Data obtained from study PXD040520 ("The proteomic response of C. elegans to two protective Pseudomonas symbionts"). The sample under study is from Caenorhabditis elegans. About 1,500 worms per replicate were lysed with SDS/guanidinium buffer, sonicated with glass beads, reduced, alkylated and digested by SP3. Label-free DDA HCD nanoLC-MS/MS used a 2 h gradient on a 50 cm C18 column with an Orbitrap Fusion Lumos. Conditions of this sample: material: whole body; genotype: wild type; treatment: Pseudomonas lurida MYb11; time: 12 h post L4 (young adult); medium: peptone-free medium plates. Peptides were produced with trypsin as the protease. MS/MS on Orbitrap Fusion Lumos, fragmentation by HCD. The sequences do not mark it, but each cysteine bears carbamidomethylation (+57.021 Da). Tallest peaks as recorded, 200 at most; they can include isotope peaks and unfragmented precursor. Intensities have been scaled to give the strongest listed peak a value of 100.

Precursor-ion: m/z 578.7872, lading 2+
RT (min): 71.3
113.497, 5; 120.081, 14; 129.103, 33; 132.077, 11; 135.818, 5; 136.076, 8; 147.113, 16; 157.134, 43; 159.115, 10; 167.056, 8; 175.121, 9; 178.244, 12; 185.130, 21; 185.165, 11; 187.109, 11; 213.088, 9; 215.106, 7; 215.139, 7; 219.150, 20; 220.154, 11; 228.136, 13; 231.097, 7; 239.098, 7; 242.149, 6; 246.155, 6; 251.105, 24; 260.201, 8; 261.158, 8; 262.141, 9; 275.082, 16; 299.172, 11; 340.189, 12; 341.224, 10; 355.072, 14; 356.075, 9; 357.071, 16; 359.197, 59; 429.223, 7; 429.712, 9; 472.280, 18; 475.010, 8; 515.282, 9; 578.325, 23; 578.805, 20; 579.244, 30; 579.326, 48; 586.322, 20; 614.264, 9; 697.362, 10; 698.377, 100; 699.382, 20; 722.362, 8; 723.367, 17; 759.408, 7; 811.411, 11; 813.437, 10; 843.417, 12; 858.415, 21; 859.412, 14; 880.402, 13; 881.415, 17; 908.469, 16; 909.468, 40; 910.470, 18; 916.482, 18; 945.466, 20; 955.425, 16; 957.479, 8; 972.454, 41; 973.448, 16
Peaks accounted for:
147.113	y1+
262.141	y2+
359.197	y3+
472.280	y4+
698.377	y6+
858.415	y7+
429.712	y7++
972.454	y8+
185.130	b2+
299.172	b3+
129.103	y1-H2O+
955.425	y8-NH3+
157.134	a2+
340.189	int(PEL)
699.382	y6+ 13C
859.412	y7+ 13C
First choice: ALNCPELPDK
Probability correct: 99%
Formula: C49H81N13O17S
Precursor error: +0.4 ppm
Share of listed intensity explained: 38%
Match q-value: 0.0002